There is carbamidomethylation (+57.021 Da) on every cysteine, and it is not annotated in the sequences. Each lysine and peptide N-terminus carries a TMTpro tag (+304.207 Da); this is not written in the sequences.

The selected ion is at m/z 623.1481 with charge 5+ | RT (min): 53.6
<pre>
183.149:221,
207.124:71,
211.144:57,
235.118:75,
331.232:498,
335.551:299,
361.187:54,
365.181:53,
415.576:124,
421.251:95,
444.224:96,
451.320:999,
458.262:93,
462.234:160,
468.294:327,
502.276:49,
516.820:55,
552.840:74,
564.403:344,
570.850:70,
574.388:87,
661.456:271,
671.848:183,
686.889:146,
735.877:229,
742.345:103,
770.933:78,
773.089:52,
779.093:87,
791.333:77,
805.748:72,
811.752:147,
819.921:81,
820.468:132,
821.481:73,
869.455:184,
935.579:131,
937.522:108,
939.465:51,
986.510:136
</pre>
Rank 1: EKS(ph)PPDQPAVPHPPPSTPIK
Confidence in the match: confident
Also possible: none close
Theoretical neutral mass: 3110.6987 Da
Intensity explained: 72%
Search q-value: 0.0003
Protein match: Alpha-adducin (ADD1, P35611)
Protein positions: 598-617
Protein's organism: Homo sapiens
Observed mass: 3110.704 Da
Fragment annotation:
451.320	y1
564.403	y2
661.456	y3
331.232	y3^2
570.850	y8^2
821.481	y13^2
671.848	b6^2
735.877	b7^2
819.921	b9^2
869.455	b10^2
986.510	b12^2
935.579	b3-H3PO4
468.294	b3-H3PO4^2
516.820	b4-H3PO4^2
686.889	b7-H3PO4^2
770.933	b9-H3PO4^2
820.468	b10-H3PO4^2
937.522	b12-H3PO4^2
183.149	int. PI-CO
207.124	int. PH-CO
211.144	int. PI
235.118	int. PH
502.276	int. PAVPH

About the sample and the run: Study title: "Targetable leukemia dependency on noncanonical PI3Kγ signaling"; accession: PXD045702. Sampled organism(s): Homo sapiens. Sample details: extract: phosphopeptide enrichment (Fe-NTA). Digestion of the proteins employed trypsin. For these measurements the instrument was Orbitrap Fusion Lumos and fragmentation was done by HCD.